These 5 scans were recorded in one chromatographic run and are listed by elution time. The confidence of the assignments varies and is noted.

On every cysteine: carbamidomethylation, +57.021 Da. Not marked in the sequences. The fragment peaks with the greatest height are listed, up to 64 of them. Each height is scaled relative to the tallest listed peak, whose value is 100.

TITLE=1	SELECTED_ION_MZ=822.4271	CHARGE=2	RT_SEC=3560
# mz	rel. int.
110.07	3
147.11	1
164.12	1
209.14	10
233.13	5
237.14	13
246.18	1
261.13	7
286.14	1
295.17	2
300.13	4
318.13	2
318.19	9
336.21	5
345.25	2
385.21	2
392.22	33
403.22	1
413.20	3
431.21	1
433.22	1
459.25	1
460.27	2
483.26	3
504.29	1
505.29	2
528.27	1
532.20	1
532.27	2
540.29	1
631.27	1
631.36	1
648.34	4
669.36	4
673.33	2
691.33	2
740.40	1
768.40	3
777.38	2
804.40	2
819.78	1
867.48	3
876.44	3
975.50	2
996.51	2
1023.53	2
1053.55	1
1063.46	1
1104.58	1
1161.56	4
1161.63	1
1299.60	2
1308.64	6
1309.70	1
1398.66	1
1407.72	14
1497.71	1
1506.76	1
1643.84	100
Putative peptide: HVVFGEVVEGMDVVK
How sure: 99%
PTMs: none
Formula: C74H118N18O22S
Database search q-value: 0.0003
Measured neutral mass: 1642.840 Da
Assignments:
Imm-H 110.07
y_1 147.11
a_2 209.14
b_2 237.14
y_2 246.18
internal GEV 286.14
b_3-H2O 318.19
b_3 336.21
y_3 345.25
internal GEVV 385.21
y_4 460.27
b_4 483.26
b_5 540.29
y_6 648.34
a_7 740.40
b_7 768.40
y_7 777.38
b_8 867.48
y_8 876.44
y_9 975.50
b_9 996.51
b_10 1053.55
y_10 1104.58
y_11 1161.56
b_12 1299.60
y_12 1308.64
b_13 1398.66
y_13 1407.72
b_14 1497.71
y_14 1506.76
prec 1643.84

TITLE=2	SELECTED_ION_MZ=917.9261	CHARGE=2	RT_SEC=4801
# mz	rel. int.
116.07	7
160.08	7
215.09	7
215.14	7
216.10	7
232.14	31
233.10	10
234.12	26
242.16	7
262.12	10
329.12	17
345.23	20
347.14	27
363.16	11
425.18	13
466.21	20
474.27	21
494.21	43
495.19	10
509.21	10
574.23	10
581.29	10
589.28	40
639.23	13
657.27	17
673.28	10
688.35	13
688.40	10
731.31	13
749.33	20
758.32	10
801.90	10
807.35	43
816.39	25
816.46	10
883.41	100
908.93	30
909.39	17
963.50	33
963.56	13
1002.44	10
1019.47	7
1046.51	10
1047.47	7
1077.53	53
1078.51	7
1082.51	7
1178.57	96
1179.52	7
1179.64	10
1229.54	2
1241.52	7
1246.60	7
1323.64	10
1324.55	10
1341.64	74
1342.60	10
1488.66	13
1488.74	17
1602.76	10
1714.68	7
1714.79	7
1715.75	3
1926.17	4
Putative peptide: MTNFYTNFQVDEIGR
How sure: 99%
PTMs: none
Formula: C81H119N21O26S
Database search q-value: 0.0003
Measured neutral mass: 1833.838 Da
Assignments:
internal TN 216.10
y_2 232.14
b_2 233.10
b_3-H2O 329.12
b_3 347.14
a_4 466.21
y_4 474.27
b_4 494.21
y_10-NH3++ 581.29
y_5 589.28
b_5 657.27
b_6 758.32
prec-H2O++ 908.93
y_8 963.50
y_9 1077.53
y_10 1178.57
b_10-NH3 1229.54
y_11-H2O 1323.64
y_11 1341.64
y_12 1488.74
y_13 1602.76

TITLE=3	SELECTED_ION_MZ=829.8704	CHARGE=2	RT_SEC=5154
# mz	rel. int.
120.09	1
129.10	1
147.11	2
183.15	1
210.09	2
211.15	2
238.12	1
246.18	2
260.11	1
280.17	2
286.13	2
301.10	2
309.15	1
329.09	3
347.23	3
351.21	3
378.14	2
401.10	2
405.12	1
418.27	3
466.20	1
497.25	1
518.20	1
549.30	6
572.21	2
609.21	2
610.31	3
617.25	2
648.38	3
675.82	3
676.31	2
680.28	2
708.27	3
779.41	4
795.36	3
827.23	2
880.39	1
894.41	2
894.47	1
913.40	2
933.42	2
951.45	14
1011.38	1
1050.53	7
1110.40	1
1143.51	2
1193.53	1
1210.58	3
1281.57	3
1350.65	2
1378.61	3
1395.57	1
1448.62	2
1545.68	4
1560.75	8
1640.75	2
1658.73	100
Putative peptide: LPS[+79.9663]ACVGDMVMATVK
How sure: 99%
PTMs: phosphorylation on S3
Formula: C66H116N17O24PS3
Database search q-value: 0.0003
Measured neutral mass: 1657.726 Da
Assignments:
y_1-H2O 129.10
y_1 147.11
a_2 183.15
b_2 211.15
y_2 246.18
b_3-H3PO4 280.17
y_3 347.23
b_3 378.14
y_4 418.27
y_5 549.30
b_5 609.21
b_6-H3PO4 610.31
y_6 648.38
y_13-H3PO4++ 675.82
a_6 680.28
b_6 708.27
y_7 779.41
b_9-H3PO4 913.40
y_9 951.45
b_9 1011.38
y_10 1050.53
b_11-H3PO4 1143.51
y_11-NH3 1193.53
y_11 1210.58
b_13-H2O 1395.57
y_13 1448.62
prec 1658.73

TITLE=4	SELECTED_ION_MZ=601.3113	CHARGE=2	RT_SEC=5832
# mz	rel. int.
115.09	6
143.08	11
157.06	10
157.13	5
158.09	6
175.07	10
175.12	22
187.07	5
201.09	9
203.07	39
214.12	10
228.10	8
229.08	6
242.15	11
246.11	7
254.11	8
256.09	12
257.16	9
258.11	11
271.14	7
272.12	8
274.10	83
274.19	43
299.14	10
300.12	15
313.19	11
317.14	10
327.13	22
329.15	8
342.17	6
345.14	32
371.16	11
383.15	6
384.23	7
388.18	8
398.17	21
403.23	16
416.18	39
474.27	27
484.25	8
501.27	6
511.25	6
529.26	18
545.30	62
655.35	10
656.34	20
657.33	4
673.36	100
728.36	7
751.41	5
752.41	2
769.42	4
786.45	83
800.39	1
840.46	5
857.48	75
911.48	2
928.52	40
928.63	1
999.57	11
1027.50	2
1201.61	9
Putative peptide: SDAAAIQAAEVR
How sure: 99%
PTMs: none
Formula: C49H84N16O19
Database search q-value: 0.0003
Measured neutral mass: 1200.608 Da
Assignments:
internal AA-CO 115.09
internal AA 143.08
y_1-NH3 158.09
a_2 175.07
y_1 175.12
internal DA 187.07
internal AE 201.09
b_2 203.07
internal AAA 214.12
internal IQ 242.15
a_3 246.11
internal AAE-H2O 254.11
b_3-H2O 256.09
y_2-NH3 257.16
internal DAA 258.11
internal QAA 271.14
internal AAE 272.12
b_3 274.10
y_2 274.19
internal AIQ 313.19
a_4 317.14
b_4-H2O 327.13
internal DAAA 329.15
b_4 345.14
a_5 388.18
b_5-H2O 398.17
y_3 403.23
b_5 416.18
y_4 474.27
b_6-H2O 511.25
b_6 529.26
y_5 545.30
y_6-H2O 655.35
y_6-NH3 656.34
y_6 673.36
b_8 728.36
y_7-NH3 769.42
y_7 786.45
y_8-NH3 840.46
y_8 857.48
y_9-NH3 911.48
y_9 928.52
y_10 999.57
b_11 1027.50
prec 1201.61

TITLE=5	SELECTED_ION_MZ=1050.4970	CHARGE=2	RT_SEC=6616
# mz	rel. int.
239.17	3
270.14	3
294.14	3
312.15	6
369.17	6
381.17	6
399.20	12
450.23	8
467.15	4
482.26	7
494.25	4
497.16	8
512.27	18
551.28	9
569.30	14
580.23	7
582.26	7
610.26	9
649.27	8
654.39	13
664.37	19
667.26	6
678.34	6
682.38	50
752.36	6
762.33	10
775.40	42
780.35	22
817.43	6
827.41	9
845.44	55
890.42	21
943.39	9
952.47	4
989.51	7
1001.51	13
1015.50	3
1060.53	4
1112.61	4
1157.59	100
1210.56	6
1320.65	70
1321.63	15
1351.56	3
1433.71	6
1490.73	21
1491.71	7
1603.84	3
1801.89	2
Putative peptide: S[+79.9663]ISELGIYPAVDPLDSTSR
How sure: 80%
Not ruled out: SIS[+79.9663]ELGIYPAVDPLDSTSR 15%
The fragments leave the site open.
Measured neutral mass: 2098.979 Da
Assignments for the first candidate:
internal VDP 312.15
y_4 450.23
b_4 497.16
b_5-H3PO4 512.27
b_6-H3PO4 569.30
b_5 610.26
b_6 667.26
y_6 678.34
b_7-H3PO4 682.38
a_7 752.36
y_7 775.40
b_7 780.35
b_8-H3PO4 845.44
y_8 890.42
prec-H3PO4++ 1001.51
y_10 1060.53
b_11-H3PO4 1112.61
y_11 1157.59
b_11 1210.56
y_12 1320.65
y_13 1433.71
y_14 1490.73
y_15 1603.84
y_17-H2O 1801.89

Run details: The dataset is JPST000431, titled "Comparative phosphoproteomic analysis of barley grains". The study asks how abscisic acid signalling through protein phosphorylation changes during after-ripening, when barley seed dormancy is lost. Phosphoproteomes of embryos from barley grains were compared. Digestion enzyme: trypsin. Which instrument? TripleTOF 5600.